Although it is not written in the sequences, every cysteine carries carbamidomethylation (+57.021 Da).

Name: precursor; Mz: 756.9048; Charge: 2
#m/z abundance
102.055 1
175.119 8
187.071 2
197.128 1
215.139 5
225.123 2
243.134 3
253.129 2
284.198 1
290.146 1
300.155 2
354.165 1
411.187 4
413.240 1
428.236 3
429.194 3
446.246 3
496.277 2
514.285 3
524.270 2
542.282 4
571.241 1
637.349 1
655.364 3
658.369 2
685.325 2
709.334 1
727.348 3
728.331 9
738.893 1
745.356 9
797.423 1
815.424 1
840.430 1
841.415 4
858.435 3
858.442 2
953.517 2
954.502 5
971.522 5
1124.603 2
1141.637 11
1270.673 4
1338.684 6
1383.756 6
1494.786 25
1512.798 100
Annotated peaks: y1 +R = 175.119, y2 +D = 290.146, y3 +R = 446.246, y6 +PSD = 745.356, y7 +L = 858.442, y8 +L = 971.522, y10 +GI = 1141.637, y11 +E = 1270.673, y12 +L = 1383.756, b2 +EL = 243.134, b4 +EG = 429.194, b5 +I = 542.282, b6 +L = 655.364, b12 = 1338.684, y3-H2O = 428.236, y6-H2O = 727.348, y6-NH3 = 728.331, y7-H2O = 840.430, y7-NH3 = 841.415, y8-H2O = 953.517, y8-NH3 = 954.502, y10-NH3 = 1124.603, b2-H2O = 225.123, b3-H2O = 354.165, b4-H2O = 411.187, b5-H2O = 524.270, b6-H2O = 637.349, a1 = 102.055, a2 = 215.139, a5 = 514.285, precursor = 1512.798, internal-EG = 187.071, internal-GIL = 284.198, internal-LEG = 300.155, internal-LEGI = 413.240, internal-PSDRD = 571.241
Assignment: ELEGILLPSDRDR, very high, 99%
Modifications: none
Calculated mass: 1511.7944 Da
Precursor error: +0.4 ppm
Cleavages seen: 10 of 12
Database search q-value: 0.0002

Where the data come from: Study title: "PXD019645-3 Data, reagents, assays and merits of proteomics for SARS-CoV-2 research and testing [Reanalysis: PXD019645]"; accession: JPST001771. Experimental condition: material: cells. The sample was digested using trypsin. Data acquired on Orbitrap Fusion Lumos.